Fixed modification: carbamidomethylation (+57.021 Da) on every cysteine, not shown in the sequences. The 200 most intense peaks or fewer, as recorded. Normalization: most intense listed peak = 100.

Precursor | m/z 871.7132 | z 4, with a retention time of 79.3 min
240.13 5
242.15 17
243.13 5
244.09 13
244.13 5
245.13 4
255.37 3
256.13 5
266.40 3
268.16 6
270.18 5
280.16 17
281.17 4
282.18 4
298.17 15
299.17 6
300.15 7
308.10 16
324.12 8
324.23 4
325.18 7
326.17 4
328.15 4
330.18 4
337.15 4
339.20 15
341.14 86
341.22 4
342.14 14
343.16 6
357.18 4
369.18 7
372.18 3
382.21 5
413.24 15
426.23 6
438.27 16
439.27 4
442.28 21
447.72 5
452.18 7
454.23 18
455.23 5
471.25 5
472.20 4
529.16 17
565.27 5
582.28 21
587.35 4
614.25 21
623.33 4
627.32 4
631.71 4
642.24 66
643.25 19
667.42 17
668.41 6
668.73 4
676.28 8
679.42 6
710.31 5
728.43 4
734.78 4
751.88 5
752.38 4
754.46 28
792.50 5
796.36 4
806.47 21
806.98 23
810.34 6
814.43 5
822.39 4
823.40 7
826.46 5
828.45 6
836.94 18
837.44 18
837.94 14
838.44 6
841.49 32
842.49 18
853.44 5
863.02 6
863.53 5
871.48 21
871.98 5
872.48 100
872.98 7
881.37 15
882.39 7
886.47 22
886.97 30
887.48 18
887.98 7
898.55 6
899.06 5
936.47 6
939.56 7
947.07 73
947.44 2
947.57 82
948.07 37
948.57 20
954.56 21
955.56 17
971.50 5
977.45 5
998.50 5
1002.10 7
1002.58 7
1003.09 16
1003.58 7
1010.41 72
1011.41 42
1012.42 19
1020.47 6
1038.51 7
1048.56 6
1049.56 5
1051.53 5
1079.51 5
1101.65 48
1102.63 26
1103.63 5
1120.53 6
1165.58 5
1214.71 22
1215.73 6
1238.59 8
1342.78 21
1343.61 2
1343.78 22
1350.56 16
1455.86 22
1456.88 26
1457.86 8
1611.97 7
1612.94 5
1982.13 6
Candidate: ACCHLPAAEPQDLQPAIGVLQLFLSSPKPAVR (prob. 99%)
Matched intensity: 61%
Protein: Gamma-coat protein (PTTT1_LOCUS44945, A0A8J9T4H5)
Position in protein: 300-331
Order taken from the database: A1-H4, P6-A7, P10-D12, L13-Q14, G18-V19, P27-K28, P29-R32
Fragment assignments: 341.14 = PQD internal, 947.57 = y18++ M+1, 947.07 = y18++, 1010.41 = b9, 642.24 = b5, 1101.65 = y10, 1011.41 = b9 M+1, 948.07 = y18++ M+2, 841.49 = y8, 754.46 = y7, 806.98 = y15++ M+1, 1455.86 = y13, 1214.71 = y11, 1343.78 = y12 M+1, 806.47 = y15++, 614.25 = a5, 954.56 = y9, 1342.78 = y12, 582.28 = PQDLQ internal, 442.28 = y4, 948.57 = y18++ M+3, 643.25 = b5 M+1, 1012.42 = b9 M+2, 454.23 = PQDL internal, 842.49 = y8 M+1, 242.15 = LQ internal, 529.16 = b4, 955.56 = y9 M+1, 667.42 = y6, 1003.09 = y19-NH3++ M+1, 438.27 = PAIGV internal, 1350.56 = b12, 881.37 = b8, 339.20 = LQP internal, 342.14 = PQD internal M+1, 244.09 = QD internal, 1002.58 = y19-NH3++, 1002.10 = y19-H2O++, 369.18 = PAAE internal, 1611.97 = y15, 898.55 = y17++, 810.34 = b7, 268.16 = PAV internal, 863.02 = y16++, 240.13 = PAA internal, 455.23 = PQDL internal M+1, 270.18 = IGV internal, 631.71 = y18+++, 282.18 = LPA internal, 796.36 = b14++, 728.43 = y13++, 357.18 = QDL internal, 341.22 = VLQ internal

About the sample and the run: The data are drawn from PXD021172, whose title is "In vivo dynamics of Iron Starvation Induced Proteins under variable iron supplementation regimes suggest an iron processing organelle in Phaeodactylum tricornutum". The sample was taken from Phaeodactylum tricornutum. The study follows the in vivo localisation of fluorescently tagged iron starvation induced proteins in the diatom Phaeodactylum tricornutum under different iron sources and iron status. A global proteomic analysis compared iron-deficient cells with iron-deficient cells exposed to the siderophore-analogue gallium-desferrichrome (Ga(III)-DFCH) to identify cellular responses to siderophores. Experimental condition: material: cells. Protease for the digest: trypsin. Instrument | Q Exactive Plus.